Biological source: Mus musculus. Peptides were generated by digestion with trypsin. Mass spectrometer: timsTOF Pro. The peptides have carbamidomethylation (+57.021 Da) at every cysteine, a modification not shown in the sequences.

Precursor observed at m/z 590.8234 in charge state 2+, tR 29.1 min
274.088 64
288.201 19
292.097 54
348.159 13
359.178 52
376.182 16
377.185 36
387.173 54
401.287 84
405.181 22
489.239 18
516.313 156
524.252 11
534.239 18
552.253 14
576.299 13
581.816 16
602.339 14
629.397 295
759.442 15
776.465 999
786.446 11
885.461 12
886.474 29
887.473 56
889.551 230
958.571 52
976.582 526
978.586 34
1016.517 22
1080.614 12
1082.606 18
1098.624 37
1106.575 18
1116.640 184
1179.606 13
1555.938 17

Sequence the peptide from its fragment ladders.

Taking the precursor at m/z 590.8234 with its charge of 2+, we get a neutral mass of 1179.632 Da.

y ions, from the C-terminus, starting at water plus a proton (19.018):
y2 288.201: +269.183 = maybe L/I + R; order not shown
y3 401.287: +113.086 = L/I
y4 516.313: +115.026 = D
y5 629.397: +113.084 = L/I
y6 776.465: +147.068 = F
y7 889.551: +113.086 = L/I
y8 976.582: +87.031 = S
The gap from the last y ion to the whole peptide (MH+) is 204.06, which corresponds to maybe G + M(+15.99); order not shown

b ladder, read from the N-terminal end, beginning with a proton (1.007):
b 292.097: +291.090 = maybe C(+57.02) + M; order not shown
b 405.181: +113.084 = L/I
b 552.253: +147.072 = F

That gives {204.06}SLFLDL{269.183}; these steps do not settle the rest. Any L could be I.

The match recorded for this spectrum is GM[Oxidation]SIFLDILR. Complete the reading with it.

204.06 = GM[Oxidation] (calculated 204.057)
269.183 = LR (calculated 269.185)
The peptide's calculated mass is 1179.632 Da.

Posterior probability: 99%
Ion assignments: 274.088: b3-H2O; 288.201: y2; 292.097: b3; 348.159: internal M[Oxidation]SI; 377.185: a4; 387.173: b4-H2O; 401.287: y3; 405.181: b4; 516.313: y4; 524.252: a5; 534.239: b5-H2O; 552.253: b5; 581.816: p-H2O++; 629.397: y5; 759.442: y6-NH3; 776.465: y6; 889.551: y7; 958.571: y8-H2O; 976.582: y8